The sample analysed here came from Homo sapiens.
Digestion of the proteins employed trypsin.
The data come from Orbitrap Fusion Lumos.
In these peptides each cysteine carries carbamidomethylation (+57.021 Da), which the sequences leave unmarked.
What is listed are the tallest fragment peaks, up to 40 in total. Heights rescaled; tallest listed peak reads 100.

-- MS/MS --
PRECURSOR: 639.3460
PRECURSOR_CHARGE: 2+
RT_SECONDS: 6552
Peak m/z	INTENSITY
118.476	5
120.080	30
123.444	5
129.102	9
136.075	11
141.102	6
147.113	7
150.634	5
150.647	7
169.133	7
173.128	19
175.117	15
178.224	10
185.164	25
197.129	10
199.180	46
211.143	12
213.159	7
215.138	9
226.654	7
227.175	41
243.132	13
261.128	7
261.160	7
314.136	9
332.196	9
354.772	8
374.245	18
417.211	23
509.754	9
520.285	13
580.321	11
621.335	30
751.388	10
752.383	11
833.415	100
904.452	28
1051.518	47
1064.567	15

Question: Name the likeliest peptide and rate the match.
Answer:
* LLFAPDTPFTR - confident, 99%

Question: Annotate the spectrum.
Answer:
  120.080 immonium F
  175.117 y1
  199.180 a2
  227.175 b2
  261.160 int LF
  314.136 int PDT
  332.196 int LFA
  374.245 b3
  417.211 y7^2
  520.285 y4
  621.335 y5
  833.415 y7
  904.452 y8
  1051.518 y9

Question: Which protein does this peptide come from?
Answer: Phospholipid-transporting ATPase ABCA7 (ABCA7, Q8IZY2), residues 295 to 305.

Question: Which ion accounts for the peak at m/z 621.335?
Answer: Identity of m/z 621.335: y5 - the last 5 residues (TPFTR), charge 1+.

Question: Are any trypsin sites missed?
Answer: None were missed.